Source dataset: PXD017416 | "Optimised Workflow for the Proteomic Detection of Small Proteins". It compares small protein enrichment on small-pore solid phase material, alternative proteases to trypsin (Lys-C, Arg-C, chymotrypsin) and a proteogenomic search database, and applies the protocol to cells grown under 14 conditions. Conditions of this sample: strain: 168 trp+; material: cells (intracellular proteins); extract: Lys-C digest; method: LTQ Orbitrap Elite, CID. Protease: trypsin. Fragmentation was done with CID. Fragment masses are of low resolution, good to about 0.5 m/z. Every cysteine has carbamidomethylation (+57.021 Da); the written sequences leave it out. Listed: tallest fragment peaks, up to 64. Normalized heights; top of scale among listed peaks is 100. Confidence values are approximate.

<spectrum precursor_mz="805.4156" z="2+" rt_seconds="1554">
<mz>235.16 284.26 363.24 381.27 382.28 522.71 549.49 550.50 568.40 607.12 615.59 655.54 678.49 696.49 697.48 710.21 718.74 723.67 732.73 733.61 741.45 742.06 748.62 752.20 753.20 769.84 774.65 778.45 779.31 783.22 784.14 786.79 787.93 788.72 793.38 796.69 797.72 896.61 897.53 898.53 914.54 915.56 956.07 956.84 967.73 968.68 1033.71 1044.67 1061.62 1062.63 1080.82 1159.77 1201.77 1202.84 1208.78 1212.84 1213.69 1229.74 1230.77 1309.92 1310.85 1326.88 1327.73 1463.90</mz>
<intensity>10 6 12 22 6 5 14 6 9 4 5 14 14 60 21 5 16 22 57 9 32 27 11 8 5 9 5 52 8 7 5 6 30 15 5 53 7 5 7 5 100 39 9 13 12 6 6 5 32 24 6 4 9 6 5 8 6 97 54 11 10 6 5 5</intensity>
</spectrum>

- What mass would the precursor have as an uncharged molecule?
  1608.817 Da; that is (m/z − 1.00728) times 2.

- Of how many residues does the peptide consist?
  Residues: 13.

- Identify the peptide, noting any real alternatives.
  NWTQIRDFPAPHK, probability 0.99

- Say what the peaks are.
  363.24 = y3-H2O; 381.27 = y3; 382.28 = y3 isotope; 549.49 = y5; 550.50 = y5 isotope; 655.54 = y11^2; 678.49 = y6-H2O; 696.49 = y6; 697.48 = y6 isotope; 732.73 = b12^2; 748.62 = y12^2; 796.69 = precursor-H2O^2; 896.61 = b7-H2O; 897.53 = b7-NH3; 898.53 = b7-NH3 isotope; 914.54 = b7; 915.56 = b7 isotope; 967.73 = y8; 968.68 = y8 isotope; 1033.71 = a8; 1044.67 = b8-NH3; 1061.62 = b8; 1080.82 = y9; 1208.78 = y10; 1229.74 = b10; 1230.77 = b10 isotope; 1309.92 = y11; 1310.85 = y11 isotope; 1326.88 = b11; 1327.73 = b11 isotope; 1463.90 = b12

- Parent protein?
  Lactate utilization protein B (lutB, O07021), residues 447 to 459.

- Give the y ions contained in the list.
  y3, y5, y6, y8, y9, y10, y11 and y12.